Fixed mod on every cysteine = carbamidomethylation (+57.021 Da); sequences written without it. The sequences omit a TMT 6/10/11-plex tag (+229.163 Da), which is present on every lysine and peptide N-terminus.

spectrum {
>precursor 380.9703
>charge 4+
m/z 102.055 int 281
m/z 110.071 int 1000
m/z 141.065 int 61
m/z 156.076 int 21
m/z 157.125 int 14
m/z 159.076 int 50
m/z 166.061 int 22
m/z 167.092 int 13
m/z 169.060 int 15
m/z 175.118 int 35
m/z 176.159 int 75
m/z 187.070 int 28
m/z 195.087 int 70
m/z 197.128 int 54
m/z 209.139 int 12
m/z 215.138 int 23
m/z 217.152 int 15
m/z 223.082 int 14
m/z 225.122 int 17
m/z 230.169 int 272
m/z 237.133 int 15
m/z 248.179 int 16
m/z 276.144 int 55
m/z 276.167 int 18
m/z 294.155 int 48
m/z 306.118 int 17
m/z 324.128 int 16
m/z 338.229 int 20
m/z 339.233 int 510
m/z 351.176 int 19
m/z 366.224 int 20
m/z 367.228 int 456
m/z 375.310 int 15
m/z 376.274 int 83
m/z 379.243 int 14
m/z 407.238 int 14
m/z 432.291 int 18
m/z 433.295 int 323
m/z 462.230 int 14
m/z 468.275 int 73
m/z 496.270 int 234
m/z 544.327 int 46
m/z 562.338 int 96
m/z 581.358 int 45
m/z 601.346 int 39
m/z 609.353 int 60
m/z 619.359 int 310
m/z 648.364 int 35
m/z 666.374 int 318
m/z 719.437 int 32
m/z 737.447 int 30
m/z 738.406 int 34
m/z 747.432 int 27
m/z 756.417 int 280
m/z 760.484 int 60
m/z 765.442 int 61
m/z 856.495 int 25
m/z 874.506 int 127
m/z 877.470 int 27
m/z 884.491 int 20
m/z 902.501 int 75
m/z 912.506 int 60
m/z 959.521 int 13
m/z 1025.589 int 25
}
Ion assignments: {"y1": 376.27, "y2": 433.30, "y2 2+": 217.15, "y3": 562.34, "y4": 619.36, "y5": 756.42, "y7": 912.51, "y8": 1025.59, "b1": 367.23, "b2": 496.27, "b3": 609.35, "b4": 666.37, "b5": 765.44, "b6": 902.50, "b7": 959.52, "y3-H2O": 544.33, "y4-H2O": 601.35, "y5-H2O": 738.41, "b4-H2O": 648.36, "b5-H2O": 747.43, "b6-H2O": 884.49, "a1": 339.23, "a2": 468.28, "a3": 581.36, "a5": 737.45, "a6": 874.51, "int(GE-CO)": 159.08, "int(HG-CO)": 167.09, "int(GE-H2O)": 169.06, "int(GE)": 187.07, "int(HG)": 195.09, "int(VH-CO)": 209.14, "int(VH)": 237.13, "int(GVH)": 294.16, "int(HGE-H2O)": 306.12, "int(HGE)": 324.13, "int(GVHG)": 351.18, "int(LGVH)": 407.24, "immonium E": 102.06, "immonium H": 110.07, "whole tag": 230.17}
Likeliest peptide: HELGVHGEGK
Match probability: 0.99
Precursor error: +0.5 ppm | Explained intensity: 89% | Bonds covered: 9 of 9 | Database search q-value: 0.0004 | Source protein: Uncharacterized protein (NEMVEDRAFT_v1g222210, A7T4H0) | Location: 207-216 | Measured neutral mass: 1519.852 Da | Order not shown by the fragments: none

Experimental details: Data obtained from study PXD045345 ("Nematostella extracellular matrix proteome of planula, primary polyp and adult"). Taxonomy: Nematostella vectensis. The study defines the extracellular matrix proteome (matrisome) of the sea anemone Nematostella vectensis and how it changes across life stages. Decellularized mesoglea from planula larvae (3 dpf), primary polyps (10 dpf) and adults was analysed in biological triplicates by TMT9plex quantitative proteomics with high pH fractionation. Digest: trypsin. The instrument in this experiment was Q Exactive.